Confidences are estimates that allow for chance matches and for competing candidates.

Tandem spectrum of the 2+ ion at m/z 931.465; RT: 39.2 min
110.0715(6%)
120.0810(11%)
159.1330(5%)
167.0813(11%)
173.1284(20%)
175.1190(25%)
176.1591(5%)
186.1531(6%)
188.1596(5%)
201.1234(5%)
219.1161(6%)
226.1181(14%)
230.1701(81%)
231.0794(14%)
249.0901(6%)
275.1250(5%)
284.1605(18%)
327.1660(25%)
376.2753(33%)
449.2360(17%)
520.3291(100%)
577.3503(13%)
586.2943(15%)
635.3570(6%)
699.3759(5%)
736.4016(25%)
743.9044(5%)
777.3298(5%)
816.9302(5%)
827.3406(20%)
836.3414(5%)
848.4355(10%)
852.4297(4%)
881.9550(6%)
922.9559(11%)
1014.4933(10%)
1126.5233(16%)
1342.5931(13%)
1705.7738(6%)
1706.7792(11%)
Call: [+229.1629]-EFNK[+100.0160]YDTDGSK[+229.1629]
Reliability: high
Modified residues: a TMT 6/10/11-plex tag on the N-terminus, succinylation on K4 and a TMT 6/10/11-plex tag on K11 | Formula: C76[13C]8H126N16[15N]2O29 | Theoretical neutral mass: 1860.9147 Da | Matched intensity: 52% | Source protein: Actin-related protein 3 (Actr3, Q99JY9) | Position in protein: 241-251 | Organism: Mus musculus
Peaks accounted for: 120.0810 = imm. F, 230.1701 = tag ion, 376.2753 = y1, 520.3291 = y3, 635.3570 = y4, 736.4016 = y5, 848.4355 = b4, 922.9559 = parent-17^2, 1014.4933 = y7, 1126.5233 = b6, 1342.5931 = b8

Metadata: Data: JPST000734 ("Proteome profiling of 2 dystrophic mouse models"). Taxonomy: Mus musculus. Digest: trypsin. Spectra were acquired by HCD fragmentation; the instrument was Q Exactive.